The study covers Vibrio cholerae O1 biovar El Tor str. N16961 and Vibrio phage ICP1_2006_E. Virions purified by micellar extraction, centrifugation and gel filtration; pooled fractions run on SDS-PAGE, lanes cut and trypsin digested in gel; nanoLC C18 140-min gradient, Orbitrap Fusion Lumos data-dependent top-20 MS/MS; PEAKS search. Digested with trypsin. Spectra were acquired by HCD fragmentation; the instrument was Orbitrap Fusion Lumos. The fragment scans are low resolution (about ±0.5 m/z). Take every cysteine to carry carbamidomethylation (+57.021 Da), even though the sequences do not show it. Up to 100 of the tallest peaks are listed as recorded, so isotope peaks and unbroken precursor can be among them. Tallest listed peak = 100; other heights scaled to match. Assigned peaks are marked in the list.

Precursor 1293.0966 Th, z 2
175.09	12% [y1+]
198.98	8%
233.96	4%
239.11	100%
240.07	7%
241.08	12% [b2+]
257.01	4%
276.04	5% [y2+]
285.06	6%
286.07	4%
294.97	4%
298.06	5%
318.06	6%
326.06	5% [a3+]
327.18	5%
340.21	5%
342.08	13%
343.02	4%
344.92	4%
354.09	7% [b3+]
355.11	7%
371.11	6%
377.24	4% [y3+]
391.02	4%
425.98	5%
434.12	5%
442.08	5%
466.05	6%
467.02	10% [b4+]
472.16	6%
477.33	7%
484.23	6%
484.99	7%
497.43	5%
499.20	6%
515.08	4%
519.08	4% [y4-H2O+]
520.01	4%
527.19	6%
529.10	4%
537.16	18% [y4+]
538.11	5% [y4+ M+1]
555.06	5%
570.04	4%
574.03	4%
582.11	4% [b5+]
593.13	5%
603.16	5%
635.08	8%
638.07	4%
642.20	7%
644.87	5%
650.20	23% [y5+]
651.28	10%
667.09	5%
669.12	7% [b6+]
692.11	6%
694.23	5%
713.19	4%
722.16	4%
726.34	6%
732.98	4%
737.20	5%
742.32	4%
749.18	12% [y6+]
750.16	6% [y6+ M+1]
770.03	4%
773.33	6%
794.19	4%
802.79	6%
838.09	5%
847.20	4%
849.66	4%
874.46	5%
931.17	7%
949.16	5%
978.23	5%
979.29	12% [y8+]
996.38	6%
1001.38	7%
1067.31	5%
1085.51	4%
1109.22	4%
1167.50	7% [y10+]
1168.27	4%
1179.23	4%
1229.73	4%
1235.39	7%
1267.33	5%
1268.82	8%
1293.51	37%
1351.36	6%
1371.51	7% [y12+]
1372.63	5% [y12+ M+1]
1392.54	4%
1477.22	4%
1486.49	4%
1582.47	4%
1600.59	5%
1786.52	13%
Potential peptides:
1) (-17.03)-QEIIDSMGENNGFTSMVVLCTTR (confidence 0.99)
Formula: C107H173N29O39S3
Calculated mass: 2584.1608 Da
Intensity explained: 23%
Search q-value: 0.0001
Source protein: Putative major head protein (ORF122, F1D1E5)
Location: 189-211
Neutral mass: 2584.179 Da